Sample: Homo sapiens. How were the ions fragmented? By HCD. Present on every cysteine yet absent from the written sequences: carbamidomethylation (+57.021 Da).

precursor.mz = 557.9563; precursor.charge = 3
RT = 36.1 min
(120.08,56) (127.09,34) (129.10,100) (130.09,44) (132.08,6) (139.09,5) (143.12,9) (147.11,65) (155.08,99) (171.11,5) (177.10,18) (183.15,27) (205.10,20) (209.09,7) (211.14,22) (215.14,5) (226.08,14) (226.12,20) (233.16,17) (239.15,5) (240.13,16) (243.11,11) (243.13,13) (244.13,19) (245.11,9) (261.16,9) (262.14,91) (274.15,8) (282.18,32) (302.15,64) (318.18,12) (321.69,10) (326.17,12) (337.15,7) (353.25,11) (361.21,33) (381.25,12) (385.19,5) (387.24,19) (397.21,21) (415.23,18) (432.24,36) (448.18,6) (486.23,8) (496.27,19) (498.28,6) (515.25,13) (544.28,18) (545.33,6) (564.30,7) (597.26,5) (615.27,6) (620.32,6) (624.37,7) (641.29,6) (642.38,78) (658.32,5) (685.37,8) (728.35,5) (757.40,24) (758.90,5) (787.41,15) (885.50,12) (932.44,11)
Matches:
- PGFLENQKDPLAVDK with an M+1 precursor, 90%
Modifications: none; Monoisotopic mass: 1669.8675 Da; Intensity explained: 90%; Observed mass: 1670.847 Da (M+1 peak); Order not shown by the fragments: none
Peaks accounted for:
(120.08,56)[Imm-F] (127.09,34)[a2] (129.10,100)[y1-H2O] (130.09,44)[y1-NH3] (132.08,6)[unknown] (139.09,5)[unknown] (143.12,9)[int. AV-CO] (147.11,65)[y1] (155.08,99)[b2] (171.11,5)[int. AV] (177.10,18)[int. GF-CO] (183.15,27)[int. PL-CO] (205.10,20)[int. GF] (209.09,7)[unknown] (211.14,22)[int. PL] (215.14,5)[int. LE-CO] (226.08,14)[unknown] (226.12,20)[unknown] (233.16,17)[int. FL-CO] (239.15,5)[unknown] (240.13,16)[unknown] (243.11,11)[int. NQ] (243.13,13)[int. LE] (244.13,19)[y2-H2O] (245.11,9)[y2-NH3] (261.16,9)[int. FL] (262.14,91)[y2] (274.15,8)[a3] (282.18,32)[int. PLA] (302.15,64)[b3] (318.18,12)[int. GFL] (321.69,10)[y6^2] (326.17,12)[int. DPL] (337.15,7)[unknown] (353.25,11)[unknown] (361.21,33)[y3] (381.25,12)[int. PLAV] (385.19,5)[unknown] (387.24,19)[a4] (397.21,21)[int. DPLA] (415.23,18)[b4] (432.24,36)[y4] (448.18,6)[unknown] (486.23,8)[int. NQKD] (496.27,19)[int. PLAVD] (498.28,6)[y9-H2O^2] (515.25,13)[b9^2] (544.28,18)[b5] (545.33,6)[y5] (564.30,7)[y10^2] (597.26,5)[unknown] (615.27,6)[unknown] (620.32,6)[b11^2] (624.37,7)[y6-H2O] (641.29,6)[b6-NH3] (642.38,78)[y6] (658.32,5)[b6] (685.37,8)[y12^2] (728.35,5)[unknown] (757.40,24)[y7] (758.90,5)[y13^2] (787.41,15)[y14^2] (885.50,12)[y8] (932.44,11)[unknown]